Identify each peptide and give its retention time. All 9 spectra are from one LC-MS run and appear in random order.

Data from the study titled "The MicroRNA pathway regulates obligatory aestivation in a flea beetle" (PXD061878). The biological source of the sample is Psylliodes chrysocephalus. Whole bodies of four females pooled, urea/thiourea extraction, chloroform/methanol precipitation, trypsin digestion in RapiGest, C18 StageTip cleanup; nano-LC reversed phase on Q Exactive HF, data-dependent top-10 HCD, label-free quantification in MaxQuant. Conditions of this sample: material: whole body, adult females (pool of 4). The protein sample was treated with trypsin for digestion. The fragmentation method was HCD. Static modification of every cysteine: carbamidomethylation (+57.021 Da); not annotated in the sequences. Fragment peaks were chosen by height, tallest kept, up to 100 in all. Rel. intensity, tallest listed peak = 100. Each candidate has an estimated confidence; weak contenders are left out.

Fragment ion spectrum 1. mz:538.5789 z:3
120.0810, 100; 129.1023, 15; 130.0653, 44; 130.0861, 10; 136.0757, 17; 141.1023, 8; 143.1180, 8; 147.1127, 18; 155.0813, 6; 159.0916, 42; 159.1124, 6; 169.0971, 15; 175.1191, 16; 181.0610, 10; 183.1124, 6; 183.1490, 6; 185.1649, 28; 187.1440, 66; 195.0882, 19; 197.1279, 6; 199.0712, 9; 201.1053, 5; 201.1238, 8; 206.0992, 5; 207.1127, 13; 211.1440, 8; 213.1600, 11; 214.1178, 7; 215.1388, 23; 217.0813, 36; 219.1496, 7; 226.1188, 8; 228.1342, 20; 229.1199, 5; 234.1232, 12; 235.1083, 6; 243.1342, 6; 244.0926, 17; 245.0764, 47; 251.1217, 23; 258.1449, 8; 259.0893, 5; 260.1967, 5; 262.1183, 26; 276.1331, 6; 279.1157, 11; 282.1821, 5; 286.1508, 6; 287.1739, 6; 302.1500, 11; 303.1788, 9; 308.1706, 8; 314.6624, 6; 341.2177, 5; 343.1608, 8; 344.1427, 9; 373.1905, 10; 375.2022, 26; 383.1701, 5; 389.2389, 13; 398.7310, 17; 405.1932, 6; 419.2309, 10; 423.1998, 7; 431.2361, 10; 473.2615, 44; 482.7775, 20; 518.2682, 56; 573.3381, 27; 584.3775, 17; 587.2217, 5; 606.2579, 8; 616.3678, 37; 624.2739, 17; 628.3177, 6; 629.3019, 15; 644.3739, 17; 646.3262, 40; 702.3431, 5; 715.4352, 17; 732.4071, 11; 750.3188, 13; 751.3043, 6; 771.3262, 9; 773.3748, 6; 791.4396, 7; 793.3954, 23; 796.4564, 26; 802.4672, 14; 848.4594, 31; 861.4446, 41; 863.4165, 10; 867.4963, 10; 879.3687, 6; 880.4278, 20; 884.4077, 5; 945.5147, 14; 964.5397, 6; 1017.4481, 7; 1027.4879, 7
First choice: DEVDQFSFQSQQR (confidence 99%)
Peaks accounted for:
imm(F): 120.0810
y1: 175.1191
a2: 217.0813
b2: 245.0764
y4-NH3++: 251.1217
y2-NH3: 286.1508
y2: 303.1788
y5-H2O++: 314.6624
internal VDQ: 343.1608
b3: 344.1427
y3: 431.2361
y4: 518.2682
y5-H2O: 628.3177
y5-NH3: 629.3019
y5: 646.3262
y6: 793.3954
y7: 880.4278
y8: 1027.4879
Likely co-fragmented peptide: IPAPDPNILK (2+, m/z 539.32): y1 147.1127, b2 211.1440, y2 260.1967, b3 282.1821, y5 584.3775, y7 796.4564, y8 867.4963, y9 964.5397
Recorded at 40.0 min

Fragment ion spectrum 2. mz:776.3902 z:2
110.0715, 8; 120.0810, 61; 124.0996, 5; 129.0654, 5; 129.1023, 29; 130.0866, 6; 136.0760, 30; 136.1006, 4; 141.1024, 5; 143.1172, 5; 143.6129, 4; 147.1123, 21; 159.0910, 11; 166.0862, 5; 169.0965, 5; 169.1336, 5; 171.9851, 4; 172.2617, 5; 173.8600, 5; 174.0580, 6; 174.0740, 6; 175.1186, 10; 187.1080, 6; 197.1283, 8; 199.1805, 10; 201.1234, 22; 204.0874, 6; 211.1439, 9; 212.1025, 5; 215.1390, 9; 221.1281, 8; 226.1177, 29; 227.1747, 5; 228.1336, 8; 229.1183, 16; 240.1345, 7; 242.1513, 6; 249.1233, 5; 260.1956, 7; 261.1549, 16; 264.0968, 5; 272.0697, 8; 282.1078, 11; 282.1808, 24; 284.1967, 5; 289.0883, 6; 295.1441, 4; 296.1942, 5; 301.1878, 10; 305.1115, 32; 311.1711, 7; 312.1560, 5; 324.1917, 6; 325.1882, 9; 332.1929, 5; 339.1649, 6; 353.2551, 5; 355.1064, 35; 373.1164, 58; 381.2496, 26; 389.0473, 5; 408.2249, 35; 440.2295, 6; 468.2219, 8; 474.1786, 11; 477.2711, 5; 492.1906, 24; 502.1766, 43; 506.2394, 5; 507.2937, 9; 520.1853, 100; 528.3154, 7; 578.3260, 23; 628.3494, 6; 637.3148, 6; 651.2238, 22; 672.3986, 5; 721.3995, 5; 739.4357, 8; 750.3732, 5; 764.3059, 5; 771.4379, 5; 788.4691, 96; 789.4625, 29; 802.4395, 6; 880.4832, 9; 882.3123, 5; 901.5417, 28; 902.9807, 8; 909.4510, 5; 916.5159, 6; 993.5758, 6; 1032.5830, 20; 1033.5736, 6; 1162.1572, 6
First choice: [-17.0265]-QCTFMLPIAVFNK (confidence 99%)
Peaks accounted for:
imm(F): 120.0810
y1-H2O: 129.1023
y1-NH3: 130.0866
y1: 147.1123
internal LP: 211.1439
internal TF-CO: 221.1281
internal TF: 249.1233
y2: 261.1549
b2: 272.0697
internal PIA: 282.1808
internal IAV: 284.1967
b3-H2O: 355.1064
b3: 373.1164
internal PIAV: 381.2496
y3: 408.2249
a4: 492.1906
b4-H2O: 502.1766
y4: 507.2937
b4: 520.1853
internal PIAVF: 528.3154
y5: 578.3260
b5: 651.2238
b6: 764.3059
y7-NH3: 771.4379
y7: 788.4691
y8: 901.5417
y9: 1032.5830
Recorded at 90.2 min

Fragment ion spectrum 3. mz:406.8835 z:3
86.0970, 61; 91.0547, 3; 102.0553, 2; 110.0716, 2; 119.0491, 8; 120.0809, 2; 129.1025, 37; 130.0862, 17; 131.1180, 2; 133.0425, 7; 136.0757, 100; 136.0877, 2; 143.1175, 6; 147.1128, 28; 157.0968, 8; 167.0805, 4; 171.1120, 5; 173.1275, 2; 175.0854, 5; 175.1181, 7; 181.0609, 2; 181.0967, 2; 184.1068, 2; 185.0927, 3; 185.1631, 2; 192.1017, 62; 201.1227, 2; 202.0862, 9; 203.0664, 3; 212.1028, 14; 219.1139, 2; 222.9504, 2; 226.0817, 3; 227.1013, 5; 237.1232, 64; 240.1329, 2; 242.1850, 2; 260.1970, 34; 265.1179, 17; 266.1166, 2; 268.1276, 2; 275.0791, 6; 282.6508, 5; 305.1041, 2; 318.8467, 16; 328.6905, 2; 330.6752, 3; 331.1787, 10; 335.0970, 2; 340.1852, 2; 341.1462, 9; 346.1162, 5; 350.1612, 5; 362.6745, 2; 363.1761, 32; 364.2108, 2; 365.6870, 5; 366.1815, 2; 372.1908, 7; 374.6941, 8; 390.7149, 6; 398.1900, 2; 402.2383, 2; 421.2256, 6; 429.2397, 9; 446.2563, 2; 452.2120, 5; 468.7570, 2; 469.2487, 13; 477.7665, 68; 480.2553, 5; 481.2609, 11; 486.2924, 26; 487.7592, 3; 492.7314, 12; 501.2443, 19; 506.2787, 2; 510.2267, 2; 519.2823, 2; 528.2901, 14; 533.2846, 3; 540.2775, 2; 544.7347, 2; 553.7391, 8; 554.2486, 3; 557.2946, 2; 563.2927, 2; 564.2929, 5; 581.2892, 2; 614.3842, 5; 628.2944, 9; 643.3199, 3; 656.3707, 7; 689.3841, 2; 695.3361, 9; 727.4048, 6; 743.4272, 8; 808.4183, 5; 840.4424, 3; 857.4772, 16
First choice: YTPNEKPEIK (confidence 99%)
Peaks accounted for:
imm(L/I): 86.0970
imm(E): 102.0553
y1-H2O: 129.1025
y1-NH3: 130.0862
imm(Y): 136.0757
y1: 147.1128
internal PN-CO: 184.1068
internal PN: 212.1028
internal PE: 227.1013
a2: 237.1232
y2-H2O: 242.1850
y2: 260.1970
b2: 265.1179
y8+++: 318.8467
internal PEI: 340.1852
internal PNE: 341.1462
internal NEK: 372.1908
y7++: 429.2397
y8-H2O++: 468.7570
y8-NH3++: 469.2487
y8++: 477.7665
y4: 486.2924
y9-H2O++: 519.2823
y9++: 528.2901
y5: 614.3842
internal PNEKPE: 695.3361
y6: 743.4272
y7-NH3: 840.4424
y7: 857.4772
Recorded at 16.1 min

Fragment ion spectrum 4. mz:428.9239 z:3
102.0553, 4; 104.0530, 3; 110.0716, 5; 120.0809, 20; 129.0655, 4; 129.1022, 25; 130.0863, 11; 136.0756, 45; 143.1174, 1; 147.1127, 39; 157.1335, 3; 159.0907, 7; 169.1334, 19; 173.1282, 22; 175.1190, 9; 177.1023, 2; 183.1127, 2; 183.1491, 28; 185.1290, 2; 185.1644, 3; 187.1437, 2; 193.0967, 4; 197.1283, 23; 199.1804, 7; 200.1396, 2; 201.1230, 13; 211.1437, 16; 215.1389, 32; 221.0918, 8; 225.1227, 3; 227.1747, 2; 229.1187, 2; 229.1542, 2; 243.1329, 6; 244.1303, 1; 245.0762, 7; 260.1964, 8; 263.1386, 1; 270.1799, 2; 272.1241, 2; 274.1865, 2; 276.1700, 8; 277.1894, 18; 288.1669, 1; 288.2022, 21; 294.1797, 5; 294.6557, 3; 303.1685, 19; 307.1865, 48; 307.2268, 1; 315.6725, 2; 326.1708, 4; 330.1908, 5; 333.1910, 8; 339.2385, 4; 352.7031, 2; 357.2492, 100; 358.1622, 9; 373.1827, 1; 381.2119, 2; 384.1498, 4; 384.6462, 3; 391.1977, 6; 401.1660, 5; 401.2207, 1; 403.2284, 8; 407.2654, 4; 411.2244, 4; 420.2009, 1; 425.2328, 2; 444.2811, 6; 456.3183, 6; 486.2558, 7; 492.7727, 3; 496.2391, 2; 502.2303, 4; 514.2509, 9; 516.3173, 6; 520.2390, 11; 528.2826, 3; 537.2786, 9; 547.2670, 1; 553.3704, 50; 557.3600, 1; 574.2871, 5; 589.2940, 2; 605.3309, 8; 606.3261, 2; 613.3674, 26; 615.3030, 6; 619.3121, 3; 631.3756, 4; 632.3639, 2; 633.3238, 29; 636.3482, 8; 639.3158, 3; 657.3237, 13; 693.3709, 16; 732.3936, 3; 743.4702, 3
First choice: FKDEIVPVPIK (confidence 99%)
Peaks accounted for:
imm(E): 102.0553
imm(F): 120.0809
y1-H2O: 129.1022
y1-NH3: 130.0863
y1: 147.1127
y2: 260.1964
b2: 276.1700
y5++: 277.1894
internal PVP: 294.1797
y3-H2O: 339.2385
y3: 357.2492
internal DEI: 358.1622
b3-H2O: 373.1827
b3: 391.1977
internal PVPI: 407.2654
y4: 456.3183
internal KDEI: 486.2558
b4-H2O: 502.2303
b4: 520.2390
y5: 553.3704
a5: 605.3309
b5: 633.3238
b6: 732.3936
Recorded at 38.7 min

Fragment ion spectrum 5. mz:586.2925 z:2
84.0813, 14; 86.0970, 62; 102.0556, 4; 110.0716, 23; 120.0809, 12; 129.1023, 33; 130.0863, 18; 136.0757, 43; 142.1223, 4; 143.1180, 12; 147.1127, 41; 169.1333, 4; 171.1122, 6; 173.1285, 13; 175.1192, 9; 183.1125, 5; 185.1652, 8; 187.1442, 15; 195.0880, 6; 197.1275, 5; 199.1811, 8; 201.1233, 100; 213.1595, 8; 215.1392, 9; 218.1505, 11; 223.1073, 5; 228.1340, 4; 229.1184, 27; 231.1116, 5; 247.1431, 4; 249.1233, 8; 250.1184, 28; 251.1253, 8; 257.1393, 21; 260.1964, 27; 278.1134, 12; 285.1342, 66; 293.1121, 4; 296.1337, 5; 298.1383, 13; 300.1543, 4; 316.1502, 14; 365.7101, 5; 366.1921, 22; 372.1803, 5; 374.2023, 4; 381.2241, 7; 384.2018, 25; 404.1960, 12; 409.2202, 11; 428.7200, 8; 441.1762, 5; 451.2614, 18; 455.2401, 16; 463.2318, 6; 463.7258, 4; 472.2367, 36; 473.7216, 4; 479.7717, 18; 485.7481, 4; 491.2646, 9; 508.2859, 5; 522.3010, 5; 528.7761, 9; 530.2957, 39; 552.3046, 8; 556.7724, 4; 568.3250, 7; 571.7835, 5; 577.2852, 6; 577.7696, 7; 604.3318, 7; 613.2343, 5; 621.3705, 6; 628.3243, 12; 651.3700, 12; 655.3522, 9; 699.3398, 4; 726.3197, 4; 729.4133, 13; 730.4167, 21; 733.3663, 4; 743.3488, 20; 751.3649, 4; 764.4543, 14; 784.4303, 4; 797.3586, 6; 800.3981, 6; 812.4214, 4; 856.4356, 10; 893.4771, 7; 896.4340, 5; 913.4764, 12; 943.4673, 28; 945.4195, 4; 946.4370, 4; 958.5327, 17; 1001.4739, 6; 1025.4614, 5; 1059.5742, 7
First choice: DLSLDHCLAK (confidence 99%)
Peaks accounted for:
imm(K-NH3): 84.0813
imm(L/I): 86.0970
imm(H): 110.0716
y1-H2O: 129.1023
y1-NH3: 130.0863
y1: 147.1127
a2: 201.1233
y2: 218.1505
b2: 229.1184
b3-H2O: 298.1383
b3: 316.1502
y6++: 372.1803
y7++: 428.7200
y8-H2O++: 463.2318
y8-NH3++: 463.7258
y8++: 472.2367
y4: 491.2646
y9++: 528.7761
prec-H2O++: 577.2852
y5: 628.3243
y6-NH3: 726.3197
y6: 743.3488
y7: 856.4356
y8: 943.4673
Likely co-fragmented peptide: ITGHLVYELK (2+, m/z 586.84): b2 215.1392, y2 260.1964, b4 409.2202, b5 522.3010, y4 552.3046, b6 621.3705, y5 651.3700, y6 764.4543, b7 784.4303, b8 913.4764, y8 958.5327
Recorded at 27.9 min

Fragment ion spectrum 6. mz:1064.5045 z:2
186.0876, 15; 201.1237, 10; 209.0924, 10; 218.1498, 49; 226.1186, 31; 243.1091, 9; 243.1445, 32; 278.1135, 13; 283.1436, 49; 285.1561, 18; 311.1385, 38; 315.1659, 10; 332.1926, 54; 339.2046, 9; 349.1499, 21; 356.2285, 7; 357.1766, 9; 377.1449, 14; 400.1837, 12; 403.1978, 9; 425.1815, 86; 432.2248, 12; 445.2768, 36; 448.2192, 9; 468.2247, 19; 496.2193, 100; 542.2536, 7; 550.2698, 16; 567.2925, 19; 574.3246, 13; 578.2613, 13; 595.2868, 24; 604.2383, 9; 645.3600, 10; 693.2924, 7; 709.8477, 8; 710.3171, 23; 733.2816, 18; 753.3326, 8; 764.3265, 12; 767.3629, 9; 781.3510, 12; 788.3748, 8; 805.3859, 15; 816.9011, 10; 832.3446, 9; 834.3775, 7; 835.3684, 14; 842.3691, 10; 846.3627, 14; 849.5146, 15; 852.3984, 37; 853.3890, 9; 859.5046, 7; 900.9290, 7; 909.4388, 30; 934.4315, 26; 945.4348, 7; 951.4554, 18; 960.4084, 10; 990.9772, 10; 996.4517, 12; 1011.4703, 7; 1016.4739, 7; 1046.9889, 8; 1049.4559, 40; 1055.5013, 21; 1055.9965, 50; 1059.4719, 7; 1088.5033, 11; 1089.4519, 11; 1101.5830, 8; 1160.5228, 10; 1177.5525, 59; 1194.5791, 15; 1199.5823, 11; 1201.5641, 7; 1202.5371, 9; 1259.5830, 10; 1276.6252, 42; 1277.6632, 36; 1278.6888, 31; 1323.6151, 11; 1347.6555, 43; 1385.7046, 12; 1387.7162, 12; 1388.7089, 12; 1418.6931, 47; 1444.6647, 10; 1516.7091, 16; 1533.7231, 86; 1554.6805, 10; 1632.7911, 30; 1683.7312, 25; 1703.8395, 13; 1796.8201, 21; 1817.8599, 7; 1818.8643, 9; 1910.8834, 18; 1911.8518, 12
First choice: FYNAVDAAVKDECAELNKA (confidence 99%)
Peaks accounted for:
internal NA: 186.0876
y2-NH3: 201.1237
y2: 218.1498
internal NK: 243.1445
internal YN: 278.1135
a2: 283.1436
internal NAV: 285.1561
b2: 311.1385
y3-NH3: 315.1659
y3: 332.1926
internal YNA: 349.1499
internal LNK: 356.2285
internal ELN: 357.1766
internal NAVD: 400.1837
b3: 425.1815
y4: 445.2768
internal YNAV: 448.2192
a4: 468.2247
b4: 496.2193
a5: 567.2925
y5: 574.3246
b5-NH3: 578.2613
b5: 595.2868
y6: 645.3600
b6-NH3: 693.2924
y13++: 709.8477
b6: 710.3171
b7-NH3: 764.3265
y14++: 767.3629
b7: 781.3510
y7: 805.3859
y15++: 816.9011
b8-H2O: 834.3775
b8-NH3: 835.3684
b15++: 842.3691
y17-NH3++: 900.9290
y17++: 909.4388
y8: 934.4315
b9: 951.4554
y18++: 990.9772
b18-NH3++: 1011.4703
y9: 1049.4559
prec-H2O++: 1055.5013
prec-NH3++: 1055.9965
y10-NH3: 1160.5228
y10: 1177.5525
b11: 1194.5791
y11-NH3: 1259.5830
y11: 1276.6252
b12: 1323.6151
y12: 1347.6555
y13: 1418.6931
y14: 1533.7231
b14: 1554.6805
y15: 1632.7911
b15: 1683.7312
y16: 1703.8395
b16: 1796.8201
y17: 1817.8599
y17 isotope: 1818.8643
Recorded at 43.9 min

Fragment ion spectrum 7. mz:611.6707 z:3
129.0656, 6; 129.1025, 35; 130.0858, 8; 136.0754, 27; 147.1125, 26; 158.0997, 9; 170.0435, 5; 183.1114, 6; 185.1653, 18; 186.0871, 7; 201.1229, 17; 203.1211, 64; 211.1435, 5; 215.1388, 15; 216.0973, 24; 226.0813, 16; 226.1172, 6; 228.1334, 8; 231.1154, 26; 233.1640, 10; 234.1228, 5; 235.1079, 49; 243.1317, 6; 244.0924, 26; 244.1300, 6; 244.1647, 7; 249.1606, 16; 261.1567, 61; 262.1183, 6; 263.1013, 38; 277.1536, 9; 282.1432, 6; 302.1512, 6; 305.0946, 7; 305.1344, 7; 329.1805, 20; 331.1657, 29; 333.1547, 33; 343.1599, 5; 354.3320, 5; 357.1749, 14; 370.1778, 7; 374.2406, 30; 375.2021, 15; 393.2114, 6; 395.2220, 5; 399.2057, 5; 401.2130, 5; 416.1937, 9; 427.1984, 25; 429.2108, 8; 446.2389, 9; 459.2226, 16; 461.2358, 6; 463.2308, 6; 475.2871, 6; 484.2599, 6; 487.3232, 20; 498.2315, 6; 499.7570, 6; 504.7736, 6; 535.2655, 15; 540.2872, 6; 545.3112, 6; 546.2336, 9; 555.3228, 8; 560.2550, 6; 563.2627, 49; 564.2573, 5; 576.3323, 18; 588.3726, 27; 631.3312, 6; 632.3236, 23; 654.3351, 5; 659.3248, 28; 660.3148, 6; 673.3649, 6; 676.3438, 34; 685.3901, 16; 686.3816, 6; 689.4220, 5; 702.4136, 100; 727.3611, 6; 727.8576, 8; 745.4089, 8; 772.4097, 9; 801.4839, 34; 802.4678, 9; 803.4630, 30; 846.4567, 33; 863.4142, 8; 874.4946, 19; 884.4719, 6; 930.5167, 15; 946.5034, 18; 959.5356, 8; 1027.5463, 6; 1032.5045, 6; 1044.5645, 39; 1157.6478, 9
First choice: MVANFLINEVNTLLNK (confidence 99%)
Peaks accounted for:
y1-H2O: 129.1025
y1-NH3: 130.0858
y1: 147.1125
internal AN: 186.0871
a2: 203.1211
internal TL: 215.1388
internal NT: 216.0973
internal NE-H2O: 226.0813
internal IN: 228.1334
b2: 231.1154
internal NF-CO: 234.1228
internal NE: 244.0924
y2-NH3: 244.1300
y4++: 244.1647
y2: 261.1567
internal NF: 262.1183
b3: 302.1512
internal NTL: 329.1805
internal ANF: 333.1547
internal NEV: 343.1599
internal INE: 357.1749
y3: 374.2406
internal NFL: 375.2021
b4: 416.1937
internal ANFL: 446.2389
y4: 487.3232
a5: 535.2655
b5-NH3: 546.2336
b5: 563.2627
y5: 588.3726
b6-NH3: 659.3248
b6: 676.3438
y6-NH3: 685.3901
y6: 702.4136
b7-NH3: 772.4097
y7: 801.4839
y8: 930.5167
y9-NH3: 1027.5463
b9: 1032.5045
y9: 1044.5645
y10: 1157.6478
Recorded at 83.0 min

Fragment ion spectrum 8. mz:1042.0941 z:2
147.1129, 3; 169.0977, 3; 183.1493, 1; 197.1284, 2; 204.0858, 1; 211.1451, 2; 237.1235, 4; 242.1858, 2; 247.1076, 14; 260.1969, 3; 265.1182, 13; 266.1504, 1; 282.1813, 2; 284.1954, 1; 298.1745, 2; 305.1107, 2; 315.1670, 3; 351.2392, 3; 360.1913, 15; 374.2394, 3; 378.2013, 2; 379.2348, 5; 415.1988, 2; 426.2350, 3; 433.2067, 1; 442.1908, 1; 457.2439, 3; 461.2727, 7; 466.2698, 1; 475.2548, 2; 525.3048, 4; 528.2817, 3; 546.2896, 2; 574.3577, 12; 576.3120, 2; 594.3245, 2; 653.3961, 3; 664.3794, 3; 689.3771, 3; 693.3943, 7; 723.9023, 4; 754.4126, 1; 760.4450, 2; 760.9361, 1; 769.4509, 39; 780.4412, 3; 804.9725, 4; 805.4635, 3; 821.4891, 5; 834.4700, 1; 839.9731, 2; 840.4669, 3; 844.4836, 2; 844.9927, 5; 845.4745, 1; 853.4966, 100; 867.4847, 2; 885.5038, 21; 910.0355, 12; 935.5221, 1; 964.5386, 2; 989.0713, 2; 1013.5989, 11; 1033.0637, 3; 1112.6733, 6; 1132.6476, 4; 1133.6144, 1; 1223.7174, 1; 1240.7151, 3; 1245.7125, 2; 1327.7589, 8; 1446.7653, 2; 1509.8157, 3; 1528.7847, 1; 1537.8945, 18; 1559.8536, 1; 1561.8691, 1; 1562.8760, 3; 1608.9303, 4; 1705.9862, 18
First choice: YTIPAPLSQVKPVDISNIK (confidence 99%)
Peaks accounted for:
y1: 147.1129
internal PA: 169.0977
internal IP-CO: 183.1493
internal PV: 197.1284
internal IP: 211.1451
a2: 237.1235
y2-H2O: 242.1858
b2-H2O: 247.1076
y2: 260.1969
b2: 265.1182
internal PAP: 266.1504
internal IPA: 282.1813
internal PLS: 298.1745
internal SQV: 315.1670
b3-H2O: 360.1913
y3: 374.2394
b3: 378.2013
internal IPAP: 379.2348
internal PLSQ: 426.2350
b4-H2O: 457.2439
y4: 461.2727
b4: 475.2548
internal PLSQV: 525.3048
b5-H2O: 528.2817
b5: 546.2896
y5: 574.3577
internal PAPLSQ: 594.3245
internal PLSQVK: 653.3961
y12++: 664.3794
y6: 689.3771
y14-H2O++: 760.4450
y14-NH3++: 760.9361
y14++: 769.4509
y15++: 804.9725
y16-H2O++: 844.4836
y16-H2O++ isotope: 844.9927
y16++: 853.4966
y8: 885.5038
y17++: 910.0355
y9: 1013.5989
y10: 1112.6733
y11: 1240.7151
y12: 1327.7589
y14: 1537.8945
y15: 1608.9303
y16: 1705.9862
Recorded at 57.4 min

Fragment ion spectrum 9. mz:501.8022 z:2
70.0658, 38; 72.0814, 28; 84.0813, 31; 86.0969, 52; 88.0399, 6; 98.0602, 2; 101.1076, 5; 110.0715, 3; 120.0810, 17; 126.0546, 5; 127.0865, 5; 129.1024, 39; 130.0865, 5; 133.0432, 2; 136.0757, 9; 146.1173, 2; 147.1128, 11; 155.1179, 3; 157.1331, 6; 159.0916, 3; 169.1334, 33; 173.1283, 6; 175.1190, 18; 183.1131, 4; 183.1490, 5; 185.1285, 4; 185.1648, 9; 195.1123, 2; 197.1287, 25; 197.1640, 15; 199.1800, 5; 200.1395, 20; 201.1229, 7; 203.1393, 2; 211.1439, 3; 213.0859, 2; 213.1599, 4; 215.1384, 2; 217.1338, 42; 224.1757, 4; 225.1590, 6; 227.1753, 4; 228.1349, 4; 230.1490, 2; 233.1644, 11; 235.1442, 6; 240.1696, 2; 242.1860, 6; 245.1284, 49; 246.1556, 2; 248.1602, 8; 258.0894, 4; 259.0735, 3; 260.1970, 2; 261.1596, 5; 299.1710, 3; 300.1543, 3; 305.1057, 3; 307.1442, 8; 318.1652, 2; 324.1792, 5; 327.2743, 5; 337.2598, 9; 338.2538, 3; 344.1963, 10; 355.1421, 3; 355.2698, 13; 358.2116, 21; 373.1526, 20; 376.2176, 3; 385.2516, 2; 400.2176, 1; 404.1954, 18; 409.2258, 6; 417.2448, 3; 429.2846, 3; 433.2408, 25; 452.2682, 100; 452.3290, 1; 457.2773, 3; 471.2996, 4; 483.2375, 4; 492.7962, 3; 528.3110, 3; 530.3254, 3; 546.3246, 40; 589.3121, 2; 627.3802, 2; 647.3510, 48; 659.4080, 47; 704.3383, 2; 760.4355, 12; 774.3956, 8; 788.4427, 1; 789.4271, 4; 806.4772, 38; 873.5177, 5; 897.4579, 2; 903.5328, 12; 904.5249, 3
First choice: VPFIIGQTK (confidence 99%)
Peaks accounted for:
imm(P): 70.0658
imm(V): 72.0814
imm(K-NH3): 84.0813
imm(L/I): 86.0969
imm(K): 101.1076
imm(F): 120.0810
y1-H2O: 129.1024
y1-NH3: 130.0865
y1: 147.1128
a2: 169.1334
b2: 197.1287
internal II-CO: 199.1800
internal PF-CO: 217.1338
internal II: 227.1753
y2-H2O: 230.1490
internal FI-CO: 233.1644
internal PF: 245.1284
y2: 248.1602
internal FI: 261.1596
internal IGQ: 299.1710
b3: 344.1963
y3-H2O: 358.2116
y3: 376.2176
internal IGQT: 400.2176
a4: 429.2846
y4: 433.2408
y8++: 452.2682
b4: 457.2773
internal PFII: 471.2996
prec-H2O++: 492.7962
y5-H2O: 528.3110
y5: 546.3246
b6: 627.3802
y6: 659.4080
y7: 806.4772
y8: 903.5328
Recorded at 37.5 min